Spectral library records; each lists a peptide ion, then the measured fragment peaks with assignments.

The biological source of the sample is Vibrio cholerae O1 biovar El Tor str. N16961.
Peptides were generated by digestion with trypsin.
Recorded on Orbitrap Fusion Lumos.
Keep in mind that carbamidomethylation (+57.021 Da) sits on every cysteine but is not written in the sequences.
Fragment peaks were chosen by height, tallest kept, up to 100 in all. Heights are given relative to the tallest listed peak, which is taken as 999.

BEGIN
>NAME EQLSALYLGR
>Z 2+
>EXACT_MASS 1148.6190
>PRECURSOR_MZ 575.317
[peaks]
101.071 : 125 <Q immonium>
102.055 : 140 <a1>
110.072 : 207
120.081 : 435
129.066 : 193
129.103 : 210
130.087 : 70
136.076 : 387 <Y immonium>
143.118 : 57
145.098 : 300
147.077 : 90
147.113 : 125
155.082 : 51
157.134 : 53
158.092 : 53 <y1-NH3>
159.092 : 44
171.077 : 46
171.113 : 49
173.092 : 320
173.129 : 116
175.119 : 303 <y1>
183.113 : 58
185.165 : 46
187.072 : 55
187.144 : 138
197.129 : 62
199.108 : 47
199.181 : 63
201.124 : 125
204.134 : 45
212.103 : 92
213.088 : 44
215.139 : 86
223.071 : 44
226.119 : 79
227.103 : 48
229.119 : 52
230.115 : 47 <a2>
232.140 : 134 <y2>
240.098 : 436 <b2-H2O>
241.081 : 102 <b2-NH3>
244.131 : 131
244.166 : 67
249.161 : 95
254.150 : 47
258.109 : 308 <b2>
260.197 : 69
272.164 : 44
277.155 : 50
294.182 : 45
304.164 : 49
316.171 : 74
325.188 : 99
327.167 : 104
345.226 : 160 <y3>
353.183 : 141 <b3-H2O>
361.185 : 45
417.245 : 45
422.204 : 166
430.243 : 129
440.214 : 52 <b4-H2O>
489.241 : 55
491.266 : 44 <y4-NH3>
493.232 : 90
494.228 : 61
505.258 : 144
508.288 : 389 <y4>
511.256 : 48 <b5-H2O>
519.277 : 44
557.276 : 45
566.274 : 48
580.310 : 243
604.333 : 53
605.368 : 46
621.374 : 406 <y5>
624.334 : 48 <b6-H2O>
651.387 : 51
668.320 : 49
669.323 : 60
692.410 : 455 <y6>
693.398 : 487
718.333 : 47
719.356 : 56
720.371 : 66
731.338 : 105
734.433 : 107
738.293 : 65
779.442 : 999 <y7>
806.480 : 277
807.414 : 49
809.422 : 52
847.498 : 58
851.396 : 47
855.400 : 49
878.416 : 44
892.526 : 764 <y8>
907.528 : 325
922.496 : 47
978.567 : 416
1003.518 : 65
END
P(correct): 99%

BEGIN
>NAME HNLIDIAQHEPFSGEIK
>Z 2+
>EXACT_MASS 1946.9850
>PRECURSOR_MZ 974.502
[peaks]
110.072 : 613 <H immonium>
129.103 : 85 <y1-H2O>
130.086 : 40 <y1-NH3>
147.113 : 103 <y1>
155.093 : 35
175.119 : 37
200.139 : 92 <int. NL-CO>
207.088 : 151
217.134 : 39 <int. PF-CO>
224.114 : 47 <a2>
228.135 : 113 <int. NL>
235.083 : 117 <b2-NH3>
240.135 : 37
245.129 : 40 <int. PF>
246.128 : 40
252.109 : 782 <b2>
258.145 : 51
260.197 : 149 <y2>
267.110 : 44 <int. HE>
282.147 : 55
300.155 : 67 <int. DIA>
332.161 : 43 <int. PFS>
341.216 : 52 <int. NLI>
342.204 : 74 <int. LID>
347.183 : 425 <b3-H2O>
353.219 : 42
365.193 : 358 <b3>
371.230 : 51 <y3-H2O>
395.231 : 41
413.238 : 32 <int. IDIA>
433.258 : 49
446.262 : 89 <y4>
450.285 : 85 <a4>
456.249 : 60 <int. NLID>
466.205 : 60 <int. AQHE>
478.277 : 165 <b4>
490.229 : 39
518.224 : 191 <int. PFSGE>
533.293 : 132 <y5>
575.294 : 58 <b5-H2O>
576.277 : 57 <b5-NH3>
579.284 : 53
586.295 : 55 <b10²⁺>
593.305 : 350 <b5>
603.314 : 33
631.306 : 67 <int. PFSGEI>
664.343 : 35
678.385 : 62
680.365 : 32 <y6>
694.311 : 92
706.387 : 121 <b6>
708.366 : 33 <b12²⁺>
759.407 : 74 <b7-H2O>
760.398 : 38 <b7-NH3>
777.416 : 999 <b7>
784.328 : 35
794.455 : 35
807.397 : 57
831.406 : 50
836.395 : 32 <b15-NH3²⁺>
844.904 : 91 <b15²⁺>
845.406 : 116 <b15²⁺ M+1>
887.472 : 35 <b8-H2O>
888.449 : 118 <b8-NH3>
897.428 : 40
901.947 : 33
905.485 : 121 <b8>
905.974 : 38 <y16²⁺>
906.468 : 255 <y8>
920.487 : 82
965.491 : 36 <precursor-H2O²⁺>
965.995 : 83 <precursor-NH3²⁺>
983.429 : 33
998.531 : 34
1007.484 : 33
1014.551 : 46 <a9>
1025.502 : 46 <b9-NH3>
1034.521 : 54
1042.547 : 99 <b9>
1043.525 : 238 <y9>
1045.511 : 33
1096.508 : 53
1143.592 : 43 <a10>
1144.601 : 52 <a10 M+1>
1153.561 : 45 <b10-H2O>
1154.562 : 129 <b10-NH3>
1171.584 : 285 <b10>
1198.618 : 37
1199.627 : 64
1211.525 : 57
1242.610 : 204 <y11>
1324.626 : 37
1355.704 : 144 <y12>
1422.685 : 58
1437.699 : 35
1470.724 : 181 <y13>
1583.808 : 93 <y14>
1584.790 : 75
1696.902 : 63 <y15>
1697.880 : 67
END
P(correct): 99%

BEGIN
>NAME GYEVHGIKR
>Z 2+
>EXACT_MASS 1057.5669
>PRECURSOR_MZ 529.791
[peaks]
100.713 : 150
103.860 : 114
108.291 : 135
110.071 : 308 <H immonium>
114.040 : 130
129.102 : 604
136.075 : 194 <Y immonium>
150.809 : 170
175.119 : 999 <y1>
178.334 : 447
193.097 : 296 <a2>
221.091 : 242 <b2>
242.149 : 353
271.176 : 290
283.873 : 194
305.695 : 222 <y5²⁺>
323.185 : 179
350.136 : 398 <b3>
355.227 : 251 <y6²⁺>
406.851 : 227
473.318 : 437 <y4>
481.226 : 252
502.269 : 252
512.328 : 258
610.380 : 559 <y5>
668.362 : 230
709.454 : 364 <y6>
END
P(correct): 99%

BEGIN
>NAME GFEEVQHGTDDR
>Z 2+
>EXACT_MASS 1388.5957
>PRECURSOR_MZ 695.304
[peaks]
101.070 : 123 <Q immonium>
102.120 : 107
102.475 : 125
104.081 : 109
109.058 : 119
110.071 : 303 <H immonium>
113.920 : 118
124.875 : 162
129.102 : 688
134.640 : 154
139.486 : 150
143.118 : 181
143.489 : 158
147.113 : 306
153.778 : 150
172.745 : 172
175.119 : 999 <y1>
177.101 : 293 <a2>
178.339 : 560
179.935 : 192
205.097 : 245 <b2>
266.245 : 187
290.145 : 626 <y2>
528.303 : 261
528.735 : 293 <y9²⁺>
563.241 : 432 <y5>
602.684 : 359
642.360 : 833
686.828 : 576
700.300 : 940 <y6>
828.357 : 576 <y7>
848.388 : 246
927.431 : 312 <y8>
END
P(correct): 99%

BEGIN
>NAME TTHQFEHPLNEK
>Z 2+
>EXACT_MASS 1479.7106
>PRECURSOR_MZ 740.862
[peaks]
101.690 : 53
109.376 : 68
110.072 : 678 <H immonium>
121.378 : 69
124.039 : 105
129.102 : 418 <y1-H2O>
130.086 : 225 <y1-NH3>
136.075 : 155
143.892 : 63
144.132 : 70
147.113 : 95 <y1>
149.045 : 186
175.119 : 158
203.101 : 90 <b2>
205.063 : 96
209.103 : 87
231.097 : 132
240.135 : 82
249.098 : 169
258.145 : 218 <y2-H2O>
266.125 : 266
296.135 : 152
299.062 : 568
304.139 : 90
322.151 : 142 <b3-H2O>
330.164 : 151
340.161 : 356 <b3>
355.070 : 111
357.186 : 121
359.029 : 200
373.175 : 119 <y3-NH3>
390.198 : 430 <y3>
409.231 : 480
411.235 : 90
415.035 : 110
430.174 : 152
448.181 : 366
454.230 : 128 <int. PLNE>
466.195 : 329
468.222 : 256 <b4>
491.248 : 99
503.281 : 152 <y4>
595.248 : 112
600.335 : 999 <y5>
613.794 : 111
615.292 : 163 <b5>
622.303 : 112
639.813 : 490 <y10²⁺>
640.310 : 536 <y10²⁺ M+1>
654.316 : 144
661.316 : 123
679.300 : 229
680.317 : 117
688.318 : 173
690.328 : 116 <y11²⁺>
695.356 : 169
696.338 : 120
705.339 : 194
713.362 : 952
719.378 : 116 <y6-H2O>
723.347 : 637
732.352 : 235 <precursor-NH3²⁺>
732.863 : 143
737.390 : 246 <y6>
744.330 : 276 <b6>
752.374 : 92
786.392 : 137
853.400 : 130
866.430 : 120 <y7>
881.394 : 252 <b7>
882.381 : 145
911.462 : 156
1013.507 : 377 <y8>
1014.510 : 379 <y8 M+1>
1074.509 : 211 <b9-NH3>
1124.542 : 246 <y9-NH3>
1125.531 : 199
1141.560 : 343 <y9>
END
P(correct): 99%